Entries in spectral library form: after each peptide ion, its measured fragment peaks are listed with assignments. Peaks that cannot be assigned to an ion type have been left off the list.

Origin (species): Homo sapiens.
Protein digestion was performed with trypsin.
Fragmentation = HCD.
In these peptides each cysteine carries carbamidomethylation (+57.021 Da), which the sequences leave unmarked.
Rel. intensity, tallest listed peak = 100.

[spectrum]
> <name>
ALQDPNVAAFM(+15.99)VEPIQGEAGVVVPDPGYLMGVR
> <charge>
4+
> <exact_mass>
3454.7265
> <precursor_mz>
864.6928
            ProductMz    Relative intensity            annotation
-----------------------------------------------------------------
             101.0711                    16                imm(Q)
             102.0554                     6                imm(E)
             104.0532                     6                imm(M)
             120.0809                    36                imm(F)
             136.0755                    10                imm(Y)
             155.0815                     9               int(PG)
             157.1330                    15                   a_2
             171.1128                     7               int(VA)
             175.1191                    11                   y_1
             183.1491                    12            int(PI-CO)
             185.0922                    18            int(DP-CO)
             185.1281                    12                   b_2
             187.0710                     3               int(GE)
             201.1234                     3            int(VE-CO)
             211.1441                     8               int(PI)
             212.1024                     5               int(PN)
             213.0872                    25               int(DP)
             228.1328                     4              int(AGV)
             229.1182                     6               int(VE)
             242.1498                     7               int(LQ)
             244.0922                    14               int(QD)
             258.1083                     5              int(GEA)
             311.1711                     7              int(PNV)
             312.1532                     3              int(VPD)
             313.1862                    11                   b_3
             315.1297                    12              int(QGE)
             331.2090                     5                   y_3
             339.2020                    18              int(PIQ)
             357.1781                     3              int(LQD)
             376.1521                     3      int(M(+15.99)VE)
             382.2083                     6             int(PNVA)
             428.2119                    15                   b_4
             437.1841                     5     int(AAFM(+15.99))
             446.7390                    29                y_8^2+
             462.2481                     3                   y_4
             525.2709                    11                   b_5
             552.7786                    18               y_10^2+
             575.3318                     3                   y_5
             596.3074                     9           int(PIQGEA)
             602.3068                     6               y_11^2+
             738.3820                    21                   b_7
             795.4087                    12                   y_7
             809.4142                    11                   b_8
             852.4564                     8                   a_9
             880.4523                    17                   b_9
             892.4706                   100                   y_8
            1027.5229                    12                  b_10
            1104.5422                    60                  y_10
            1174.5435                     6                  b_11
            1203.6238                    12                  y_11
            1302.6681                     7                  y_12
            1402.6445                     6                  b_13
Certainty: 0.99

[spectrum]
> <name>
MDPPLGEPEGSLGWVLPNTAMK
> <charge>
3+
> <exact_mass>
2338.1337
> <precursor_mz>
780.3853
            ProductMz    Relative intensity            annotation
-----------------------------------------------------------------
             104.0535                    10                imm(M)
             129.1027                    14               y_1-H2O
             130.0867                     7               y_1-NH3
             147.1132                    12                   y_1
             159.0921                    79                imm(W)
             183.1498                     4            int(PL-CO)
             185.1655                     6            int(VL-CO)
             199.1080                     4            int(EP-CO)
             201.1238                     6               int(SL)
             211.1445                     4               int(PL)
             212.1030                     4               int(PN)
             213.1601                     4               int(VL)
             216.1137                     6            int(GW-CO)
             227.1032                     6               int(EP)
             244.1086                    16               int(GW)
             247.0754                     9                   b_2
             258.1605                     6            int(WV-CO)
             278.1540                     4                   y_2
             284.1250                     8              int(GEP)
             286.1556                     5               int(WV)
             295.1409                     4          int(PNT-H2O)
             308.1974                     9              int(PPL)
             313.1515                     7              int(PNT)
             331.1711                    10                y_6^2+
             343.1799                     6              int(GWV)
             349.1911                     4                   y_3
             384.1879                     9             int(PNTA)
             387.7126                     4                y_7^2+
             441.1808                     4                   b_4
             450.2395                     7                   y_4
             494.2622                    23            int(PPLGE)
             515.2287                     5            int(PNTAM)
             541.2630                     4           int(PEGSLG)
             554.2653                     6                   b_5
             564.2816                     3                   y_5
             611.2928                     5                   b_6
             643.3240                     4               y_6-H2O
             661.3349                   100                   y_6
             698.3635                     4               y_20^3+
             722.3258                     4               b_7-H2O
             740.3293                    31                   b_7
             774.4194                    57                   y_7
             800.4149                     7               y_15^2+
             873.4884                    42                   y_8
            1059.5696                    11                   y_9
            1110.4802                     8                  b_11
            1116.5906                    19                  y_10
            1223.5629                     4                  b_12
            1280.5830                    13                  b_13
            1466.6545                     6                  b_14
Certainty: 0.99

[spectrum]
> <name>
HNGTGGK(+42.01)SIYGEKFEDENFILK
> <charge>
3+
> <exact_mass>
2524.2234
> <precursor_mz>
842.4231
            ProductMz    Relative intensity            annotation
-----------------------------------------------------------------
             110.0726                   100                imm(H)
             120.0820                    37                imm(F)
             126.0927                     9        imm(K(ac)-NH3)
             129.1035                    45               y_1-H2O
             130.0878                    12               y_1-NH3
             136.0768                    20                imm(Y)
             147.1139                    25                   y_1
             224.1169                     3                   a_2
             235.0850                    13               b_2-NH3
             242.1888                     6               y_2-H2O
             252.1112                    43                   b_2
             260.1990                    33                   y_2
             309.1338                     3                   b_3
             373.2840                    10                   y_3
             634.3936                     6                   y_5
             641.8444                     7               y_10^2+
             642.3435                     8       y_10^2+ isotope
             694.3349                    11                   b_7
             734.8749                     6               y_12^2+
             781.3649                    15                   b_8
             816.4117                    11               y_13^2+
             836.4240                    11      precursor-H2O^3+
             836.7487                    34      precursor-NH3^3+
             876.4393                     7               b_9-H2O
             878.4616                    11                   y_7
             881.9147                     6               b_16^2+
             894.4478                    22                   b_9
             916.4813                     4               y_15^2+
             994.9456                     6           b_18-NH3^2+
            1003.4602                    16               b_18^2+
            1007.5206                    13                   y_8
            1057.5127                    16                  b_10
            1068.4823                     5           b_19-NH3^2+
            1077.0065                    10               b_19^2+
            1129.0785                     7           y_20-NH3^2+
            1133.5366                     6               b_20^2+
            1137.5801                    28               y_20^2+
            1154.5885                    19                   y_9
            1186.0980                     3           y_21-NH3^2+
            1194.6047                    17               y_21^2+
            1243.5820                    18                  b_12
            1282.6696                     7                  y_10
            1468.7401                     9                  y_12
            1631.7994                     9                  y_13
Certainty: 0.99

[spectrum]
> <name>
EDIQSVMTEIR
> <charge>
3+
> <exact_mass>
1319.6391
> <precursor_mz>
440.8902
            ProductMz    Relative intensity            annotation
-----------------------------------------------------------------
             158.0937                     5               y_1-NH3
             159.1133                    12            int(SV-CO)
             175.1197                    23                   y_1
             187.1080                     2               int(SV)
             198.0883                    12           int(QS-H2O)
             201.1248                     6            int(DI-CO)
             205.1022                     2            int(MT-CO)
             215.0863                     2           int(MT-H2O)
             216.0993                     6               int(QS)
             217.0832                     2                   a_2
             227.0677                    10               b_2-H2O
             229.1201                     2               int(DI)
             231.0989                     5               int(TE)
             233.0965                     3               int(MT)
             242.1508                     9               int(IQ)
             245.0783                     9                   b_2
             259.6525                     3                y_4^2+
             271.1776                     9               y_2-NH3
             288.2043                    54                   y_2
             311.1731                     5          int(IQS-H2O)
             316.1671                     6            y_5-H2O^2+
             329.1844                     1              int(IQS)
             340.1516                     8               b_3-H2O
             344.1302                     2          int(MTE-H2O)
             357.1808                     6              int(DIQ)
             358.1618                     2                   b_3
             362.1385                     2              int(MTE)
             365.7021                     2            y_6-H2O^2+
             399.2380                     2               y_3-H2O
             417.2476                    17                   y_3
             468.2123                     5               b_4-H2O
             486.2223                     2                   b_4
             500.2864                     4               y_4-H2O
             501.2726                     3               y_4-NH3
             518.2959                    71                   y_4
             555.2409                    14               b_5-H2O
             573.2524                     8                   b_5
             631.3270                    25               y_5-H2O
             649.3367                   100                   y_5
             654.3091                     1               b_6-H2O
             730.3979                     5               y_6-H2O
             748.4078                     5                   y_6
             817.4269                     5               y_7-H2O
             835.4388                     5                   y_7
Certainty: 0.99